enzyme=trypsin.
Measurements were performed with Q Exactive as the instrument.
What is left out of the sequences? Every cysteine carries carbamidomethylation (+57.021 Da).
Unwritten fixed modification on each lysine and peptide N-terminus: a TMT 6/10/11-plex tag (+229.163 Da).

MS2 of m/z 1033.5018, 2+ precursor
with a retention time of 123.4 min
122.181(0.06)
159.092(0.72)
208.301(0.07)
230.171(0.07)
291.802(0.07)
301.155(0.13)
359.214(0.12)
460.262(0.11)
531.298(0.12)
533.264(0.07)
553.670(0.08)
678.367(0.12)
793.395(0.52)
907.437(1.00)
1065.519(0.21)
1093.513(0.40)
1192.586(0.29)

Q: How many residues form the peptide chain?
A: A total of 15 residues.

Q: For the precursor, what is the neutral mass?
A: Neutral mass: 2064.989 Da; formula: (m/z − 1.00728) × 2.

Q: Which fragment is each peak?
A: 359.214: b1 +E, 460.262: b2 +T, 531.298: b3 +A, 678.367: b4 +F, 793.395: b5 +D, 907.437: b6 +N, 1093.513: b7 +W, 1192.586: b8 +V, 1065.519: a7, 159.092: immonium W, 230.171: intact tag

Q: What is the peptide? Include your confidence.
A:
1. ETAFDNWVIEEANWL: 0.99

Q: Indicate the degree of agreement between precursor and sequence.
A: Calculated m/z 1033.5071 implies an error of -5.1 ppm.

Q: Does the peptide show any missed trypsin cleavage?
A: None were missed.